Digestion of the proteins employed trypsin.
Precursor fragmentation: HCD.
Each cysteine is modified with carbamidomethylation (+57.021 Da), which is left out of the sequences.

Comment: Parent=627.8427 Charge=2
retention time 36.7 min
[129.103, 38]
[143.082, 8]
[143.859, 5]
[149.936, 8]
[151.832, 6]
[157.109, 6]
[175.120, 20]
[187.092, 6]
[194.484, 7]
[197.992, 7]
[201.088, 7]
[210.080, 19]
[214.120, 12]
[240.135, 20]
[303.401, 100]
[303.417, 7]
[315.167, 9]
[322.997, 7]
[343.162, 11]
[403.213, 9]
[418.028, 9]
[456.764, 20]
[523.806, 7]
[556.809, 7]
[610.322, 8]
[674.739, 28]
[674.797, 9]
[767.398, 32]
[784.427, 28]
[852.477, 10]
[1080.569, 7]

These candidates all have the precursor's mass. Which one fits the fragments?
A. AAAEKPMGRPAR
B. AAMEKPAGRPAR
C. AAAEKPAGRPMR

Choice C (AAAEKPAGRPMR). Matched b and y ion counts: 8 for A, 4 for B and 10 for C.

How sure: high
Peak assignments: y1 at 175.12, y3 at 403.21, y7 at 784.43, y8++ at 456.76, y10++ at 556.81, b2 at 143.08, b3 at 214.12, b4 at 343.16, b9 at 852.48, b11 at 1080.57, y1-H2O at 157.11, y7-NH3 at 767.40, a4 at 315.17